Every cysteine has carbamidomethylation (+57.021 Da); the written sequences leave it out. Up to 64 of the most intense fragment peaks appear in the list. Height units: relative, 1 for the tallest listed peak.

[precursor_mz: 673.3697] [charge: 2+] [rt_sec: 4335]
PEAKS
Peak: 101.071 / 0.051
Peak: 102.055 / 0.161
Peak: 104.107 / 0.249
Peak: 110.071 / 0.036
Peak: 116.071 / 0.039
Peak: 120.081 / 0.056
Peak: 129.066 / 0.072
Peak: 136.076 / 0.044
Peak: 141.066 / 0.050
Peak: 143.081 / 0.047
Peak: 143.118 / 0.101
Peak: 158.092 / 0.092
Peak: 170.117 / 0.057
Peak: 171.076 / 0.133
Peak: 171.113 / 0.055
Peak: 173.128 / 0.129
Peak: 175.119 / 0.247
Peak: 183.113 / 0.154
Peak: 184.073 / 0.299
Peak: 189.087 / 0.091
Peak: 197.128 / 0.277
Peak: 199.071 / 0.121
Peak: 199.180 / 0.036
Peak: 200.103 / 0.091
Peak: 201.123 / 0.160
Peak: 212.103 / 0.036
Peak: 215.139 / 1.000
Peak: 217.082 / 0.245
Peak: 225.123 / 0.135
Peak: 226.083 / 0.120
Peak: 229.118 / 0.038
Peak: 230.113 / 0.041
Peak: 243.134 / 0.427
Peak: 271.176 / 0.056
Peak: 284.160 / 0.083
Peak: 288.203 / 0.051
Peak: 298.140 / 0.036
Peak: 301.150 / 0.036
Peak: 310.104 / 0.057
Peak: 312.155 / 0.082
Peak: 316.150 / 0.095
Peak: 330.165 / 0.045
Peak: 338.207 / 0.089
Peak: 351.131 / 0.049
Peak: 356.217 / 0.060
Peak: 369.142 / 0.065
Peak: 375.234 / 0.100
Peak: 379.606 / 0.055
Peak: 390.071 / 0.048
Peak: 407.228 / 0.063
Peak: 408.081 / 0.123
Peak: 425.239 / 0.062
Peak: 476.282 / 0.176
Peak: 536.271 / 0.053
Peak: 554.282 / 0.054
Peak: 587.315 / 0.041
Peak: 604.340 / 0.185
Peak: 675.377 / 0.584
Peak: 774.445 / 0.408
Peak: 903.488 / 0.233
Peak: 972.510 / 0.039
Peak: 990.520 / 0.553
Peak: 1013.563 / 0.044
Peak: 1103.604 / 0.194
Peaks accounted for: 175.119 = y1 +R, 288.203 = y2 +L, 375.234 = y3 +S, 476.282 = y4 +T, 604.340 = y5 +Q, 675.377 = y6 +A, 774.445 = y7 +V, 903.488 = y8 +E, 990.520 = y9 +S, 1103.604 = y10 +L, 243.134 = b2 +EL, 356.217 = b3 +L, 158.092 = y1-NH3, 271.176 = y2-NH3, 587.315 = y5-NH3, 972.510 = y9-H2O, 225.123 = b2-H2O, 338.207 = b3-H2O, 425.239 = b4-H2O, 554.282 = b5-H2O, 102.055 = a1, 215.139 = a2, 143.118 = int. VA-CO, 171.076 = int. TS-H2O, 171.113 = int. VA, 173.128 = int. LS-CO, 183.113 = int. LS-H2O, 189.087 = int. TS, 199.071 = int. SE-H2O, 200.103 = int. AQ, 201.123 = int. LS, 212.103 = int. QT-H2O, 217.082 = int. SE, 229.118 = int. EV, 230.113 = int. QT, 298.140 = int. SEV-H2O, 301.150 = int. AQT, 312.155 = int. LSE-H2O, 316.150 = int. SEV, 330.165 = int. LSE, 101.071 = Q immonium
Proposed peptides:
1. ELLSEVAQTSLR (near certain, 99%)
Mods: none
Formula: C57H100N16O21
Calculated monoisotopic mass: 1344.7249 Da
Error: -0.0 ppm
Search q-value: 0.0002
From protein: BMA-CCT-6, isoform a (bma-cct-6, A0A0K0IYN9)
Residues: 146-157
Precursor neutral mass: 1344.725 Da
Order taken from the database: E1-L2

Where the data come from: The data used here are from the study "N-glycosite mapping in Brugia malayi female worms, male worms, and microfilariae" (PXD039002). Origin (species): Brugia malayi. The sample: material: microfilariae; time: microfilariae; treatment: PNGase F deglycosylation in 18O water; extract: total tryptic peptides (no enrichment). Digestion enzyme: trypsin. MS instrument: Q Exactive | fragmentation: HCD.